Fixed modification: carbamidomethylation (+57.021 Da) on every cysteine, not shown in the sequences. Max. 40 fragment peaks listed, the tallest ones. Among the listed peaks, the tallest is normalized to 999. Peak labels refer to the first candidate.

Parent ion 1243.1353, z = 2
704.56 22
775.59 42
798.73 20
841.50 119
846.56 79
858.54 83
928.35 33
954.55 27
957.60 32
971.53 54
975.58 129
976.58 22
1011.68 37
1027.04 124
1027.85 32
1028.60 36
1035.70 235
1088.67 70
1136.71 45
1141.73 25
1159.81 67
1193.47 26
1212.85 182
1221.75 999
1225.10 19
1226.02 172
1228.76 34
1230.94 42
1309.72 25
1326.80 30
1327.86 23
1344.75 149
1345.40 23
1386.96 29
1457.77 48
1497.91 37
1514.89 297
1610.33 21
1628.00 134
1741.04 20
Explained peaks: y16 1514.89, y21++ 1035.70, y13-H2O 1212.85, y14 1344.75, y17 1628.00, y10 975.58, b8-NH3 841.50, b8 858.54, y9 846.56, y11 1088.67, y12 1159.81, b9 971.53, y15 1457.77, y23++ 1136.71, y8 775.59, y16-NH3 1497.91, b10-NH3 1011.68, b10 1028.60, y19++ 928.35, y10-H2O 957.60, b9-NH3 954.55, b13-NH3 1309.72, y10 isotope 976.58, y7 704.56, y18 1741.04
Proposed sequence: [Carbamyl]-GISDQSNLLGLNAAIEAARAGESGK - fair

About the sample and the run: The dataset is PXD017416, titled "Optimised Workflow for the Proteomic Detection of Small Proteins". Species: Bacillus subtilis subsp. subtilis str. 168. Recorded for this sample: strain: 168 trp+; material: cells; extract: Lys-C digest; method: LTQ Orbitrap Elite, CID. Fragmentation by CID. Low-resolution MS/MS; allow 0.5 m/z on fragment masses.